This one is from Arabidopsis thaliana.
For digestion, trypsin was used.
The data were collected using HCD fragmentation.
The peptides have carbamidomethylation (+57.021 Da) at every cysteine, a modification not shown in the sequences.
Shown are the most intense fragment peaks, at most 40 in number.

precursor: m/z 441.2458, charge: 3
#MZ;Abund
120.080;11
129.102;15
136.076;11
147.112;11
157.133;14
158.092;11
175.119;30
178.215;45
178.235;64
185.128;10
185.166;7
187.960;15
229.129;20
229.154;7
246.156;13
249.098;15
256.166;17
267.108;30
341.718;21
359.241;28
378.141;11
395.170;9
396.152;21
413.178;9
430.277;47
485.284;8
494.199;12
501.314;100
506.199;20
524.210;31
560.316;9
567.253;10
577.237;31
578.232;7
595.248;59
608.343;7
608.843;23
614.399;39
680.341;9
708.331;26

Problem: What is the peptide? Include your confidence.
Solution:
- EHEQALIAAIAR: 0.99

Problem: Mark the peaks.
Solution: 157.133 (AL-CO internal), 158.092 (y1-NH3), 175.119 (y1), 185.128 (AL internal), 229.129 (y2-NH3), 246.156 (y2), 249.098 (b2-H2O), 256.166 (IAA internal), 267.108 (b2), 359.241 (y3), 378.141 (b3-H2O), 395.170 (HEQ internal), 396.152 (b3), 430.277 (y4), 501.314 (y5), 506.199 (b4-H2O), 524.210 (b4), 567.253 (a5), 577.237 (b5-H2O), 595.248 (b5), 614.399 (y6), 680.341 (a6), 708.331 (b6)

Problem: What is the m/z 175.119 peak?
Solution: Peak m/z 175.119 -> y1: the last residue (R), charge 1+.

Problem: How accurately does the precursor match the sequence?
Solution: Computed m/z 441.2456, giving +0.4 ppm error.

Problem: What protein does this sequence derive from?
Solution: Protein EMSY-LIKE 1 (EML1, Q9C7C4), residues 292 to 303; number of other genes with the same peptide: 3.